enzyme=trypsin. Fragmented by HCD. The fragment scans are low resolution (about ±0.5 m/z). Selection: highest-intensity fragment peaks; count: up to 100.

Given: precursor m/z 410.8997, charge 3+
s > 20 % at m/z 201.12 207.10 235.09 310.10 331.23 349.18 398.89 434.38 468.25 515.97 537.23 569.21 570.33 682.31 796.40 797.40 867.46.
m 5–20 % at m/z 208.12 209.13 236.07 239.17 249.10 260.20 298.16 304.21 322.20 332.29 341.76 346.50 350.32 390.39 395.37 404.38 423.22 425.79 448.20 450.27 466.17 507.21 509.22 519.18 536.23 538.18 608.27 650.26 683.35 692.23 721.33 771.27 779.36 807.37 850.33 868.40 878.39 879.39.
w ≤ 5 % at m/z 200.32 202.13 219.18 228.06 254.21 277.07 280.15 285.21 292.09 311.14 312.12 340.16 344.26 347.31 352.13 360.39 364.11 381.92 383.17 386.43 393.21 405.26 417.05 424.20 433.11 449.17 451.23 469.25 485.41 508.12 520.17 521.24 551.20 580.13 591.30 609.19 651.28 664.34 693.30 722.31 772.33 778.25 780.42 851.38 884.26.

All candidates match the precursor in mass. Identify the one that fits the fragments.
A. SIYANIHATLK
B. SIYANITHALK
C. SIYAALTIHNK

Answer: B (SIYANITHALK). Counting the matched b and y ions gives 12 for A, 16 for B and 8 for C.

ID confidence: 99%
Assignments: y7 (796.40) | y5 (569.21) | y4^2 (235.09) | y8 (867.46) | y8^2 (434.38) | y9^2 (515.97) | y6 (682.31) | y4 (468.25) | b2 (201.12) | y7+i (797.40) | y7^2 (398.89) | y5+i (570.33) | y3 (331.23) | y8+i (868.40) | y6+i (683.35) | y2 (260.20) | y7-NH3 (779.36) | y4+i (469.25) | y7-NH3+i (780.42) | b3 (364.11)